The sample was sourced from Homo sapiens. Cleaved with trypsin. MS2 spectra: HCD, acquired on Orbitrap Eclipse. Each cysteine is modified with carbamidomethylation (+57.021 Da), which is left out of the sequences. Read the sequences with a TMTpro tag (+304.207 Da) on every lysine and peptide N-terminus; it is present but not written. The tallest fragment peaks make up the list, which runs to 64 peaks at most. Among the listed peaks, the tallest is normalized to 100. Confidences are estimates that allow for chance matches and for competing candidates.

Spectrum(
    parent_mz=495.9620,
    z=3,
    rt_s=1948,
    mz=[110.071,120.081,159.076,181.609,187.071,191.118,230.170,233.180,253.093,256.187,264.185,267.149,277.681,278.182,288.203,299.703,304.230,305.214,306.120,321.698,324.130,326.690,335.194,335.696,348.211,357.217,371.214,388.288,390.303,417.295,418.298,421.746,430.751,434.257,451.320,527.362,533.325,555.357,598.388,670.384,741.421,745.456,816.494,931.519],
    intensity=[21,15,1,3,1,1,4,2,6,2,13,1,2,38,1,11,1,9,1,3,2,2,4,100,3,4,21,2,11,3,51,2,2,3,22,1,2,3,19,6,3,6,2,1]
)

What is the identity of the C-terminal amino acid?
K, that is, lysine.

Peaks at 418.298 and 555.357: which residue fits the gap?
Subtraction gives 137.059, which matches the residue mass of histidine (H) (137.059).

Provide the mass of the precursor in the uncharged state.
1484.864 Da, found by subtracting 1.00728 from the m/z and multiplying the difference by 3.

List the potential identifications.
LHDAFFK [confident]

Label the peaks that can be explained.
b3(2+) at 335.696; b1 at 418.298; b2(2+) at 278.182; y1 at 451.320; imm. H at 110.071; b4(2+) at 371.214; y2 at 598.388; imm. F at 120.081; a1 at 390.303; whole tag at 305.214; b3 at 670.384; int(HD) at 253.093; y3 at 745.456; b2 at 555.357; b4 at 741.421; b3-H2O(2+) at 326.690; y4 at 816.494; int(HDA) at 324.130; a2 at 527.362; int(DA-CO) at 159.076; y5 at 931.519; int(DA) at 187.071